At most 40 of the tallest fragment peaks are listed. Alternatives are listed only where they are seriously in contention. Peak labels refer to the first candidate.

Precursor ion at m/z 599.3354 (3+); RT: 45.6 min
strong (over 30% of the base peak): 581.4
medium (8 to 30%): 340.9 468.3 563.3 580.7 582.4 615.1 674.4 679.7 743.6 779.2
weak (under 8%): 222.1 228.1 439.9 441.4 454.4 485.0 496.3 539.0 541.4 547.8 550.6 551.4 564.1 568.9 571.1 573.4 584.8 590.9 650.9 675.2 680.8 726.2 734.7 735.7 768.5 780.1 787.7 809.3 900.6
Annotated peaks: 222.1 b2-H2O, 615.1 y11²⁺, 674.4 y6, 675.2 y6+i, 679.7 y12²⁺, 743.6 y13²⁺, 768.5 b7, 779.2 y14²⁺, 787.7 y7, 900.6 y8
Proposed peptide: (-17.03)-QKAQEAEKLLNNVISK
Match probability: 0.99
Modified residues: cyclisation to pyroglutamate on the N-terminus
Formula: C78H134N22O26
Calculated monoisotopic mass: 1794.9840 Da
Error: +0.2 ppm
Source protein: BPI fold-containing family A member 2 (BPIFA2, Q96DR5)
Neutral mass: 1794.984 Da

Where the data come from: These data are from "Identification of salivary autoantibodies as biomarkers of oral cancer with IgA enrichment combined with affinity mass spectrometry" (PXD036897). The biological source of the sample is Homo sapiens. Sample details: run type: fraction series; strain: OECM-1 and SCC4 cell lysate (mixed); material: antigens immunoprecipitated with salivary IgA; treatment: pull-down with pooled salivary IgA (peptide M beads); extract: SDS-PAGE in-gel tryptic digest; fraction: gel slice 07. enzyme=trypsin. Precursors were fragmented using CID; instrument: LTQ Orbitrap XL. Fragment tolerance: 0.5 m/z.